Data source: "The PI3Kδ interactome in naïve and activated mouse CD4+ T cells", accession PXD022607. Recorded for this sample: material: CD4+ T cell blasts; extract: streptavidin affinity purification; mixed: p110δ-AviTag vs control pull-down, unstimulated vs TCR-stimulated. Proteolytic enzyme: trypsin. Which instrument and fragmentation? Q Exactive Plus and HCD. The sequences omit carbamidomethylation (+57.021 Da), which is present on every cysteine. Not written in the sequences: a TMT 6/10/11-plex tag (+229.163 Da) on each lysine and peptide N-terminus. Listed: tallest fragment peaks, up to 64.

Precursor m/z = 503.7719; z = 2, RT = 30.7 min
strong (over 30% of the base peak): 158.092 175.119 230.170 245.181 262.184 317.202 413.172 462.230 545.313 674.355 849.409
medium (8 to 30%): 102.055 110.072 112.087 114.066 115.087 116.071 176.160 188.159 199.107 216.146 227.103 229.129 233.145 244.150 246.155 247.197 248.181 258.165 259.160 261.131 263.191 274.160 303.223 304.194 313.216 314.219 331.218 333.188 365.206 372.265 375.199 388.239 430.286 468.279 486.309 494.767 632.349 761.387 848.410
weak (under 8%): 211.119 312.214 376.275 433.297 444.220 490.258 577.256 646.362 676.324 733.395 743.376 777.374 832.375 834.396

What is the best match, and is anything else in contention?
TVDESAR, probability 99%

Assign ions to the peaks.
175.119: y1 | 230.170: cleaved tag | 545.313: b3 | 462.230: y4 | 158.092: y1-17 | 674.355: b4 | 333.188: y3 | 761.387: b5 | 331.218: b1 | 246.155: y2 | 229.129: y2-17 | 112.087: imm. R-17 | 430.286: b2 | 494.767: p-18(2+) | 303.223: a1 | 102.055: imm. E | 733.395: a5 | 743.376: b5-18 | 577.256: y5 | 444.220: y4-18 | 676.324: y6 | 646.362: a4

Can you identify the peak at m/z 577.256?
m/z 577.256 represents y5, namely the last 5 residues (DESAR), charge 1+.